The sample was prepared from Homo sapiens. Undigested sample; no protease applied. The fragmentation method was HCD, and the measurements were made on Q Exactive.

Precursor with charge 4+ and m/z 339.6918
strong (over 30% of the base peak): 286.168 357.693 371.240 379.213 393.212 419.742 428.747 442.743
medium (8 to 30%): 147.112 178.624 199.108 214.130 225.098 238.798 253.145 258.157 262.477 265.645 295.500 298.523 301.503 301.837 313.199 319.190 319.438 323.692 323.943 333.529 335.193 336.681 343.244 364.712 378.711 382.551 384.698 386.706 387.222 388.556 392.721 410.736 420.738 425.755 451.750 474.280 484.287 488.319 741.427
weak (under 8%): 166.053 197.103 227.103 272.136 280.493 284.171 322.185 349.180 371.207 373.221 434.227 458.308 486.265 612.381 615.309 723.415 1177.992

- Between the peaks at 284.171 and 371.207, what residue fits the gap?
  The residue mass of serine (S) is 87.032, which matches the gap of 87.036.

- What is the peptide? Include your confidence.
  {"RTLM[+15.9949]PEKLSHK": "high"}

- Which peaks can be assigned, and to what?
  371.24 b3+ | 419.74 y7++ | 323.69 precursor-CH4SO++++ | 343.24 a3+ | 258.16 b2+ | 323.94 precursor-CH4SO++++ 13C | 741.43 y6+ | 410.74 y7-H2O++ | 147.11 y1+ | 335.19 precursor-H2O++++ | 484.29 y4+ | 371.21 y3+ | 284.17 y2+ | 723.42 y6-H2O+ | 612.38 y5+

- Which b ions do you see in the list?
  b2 and b3.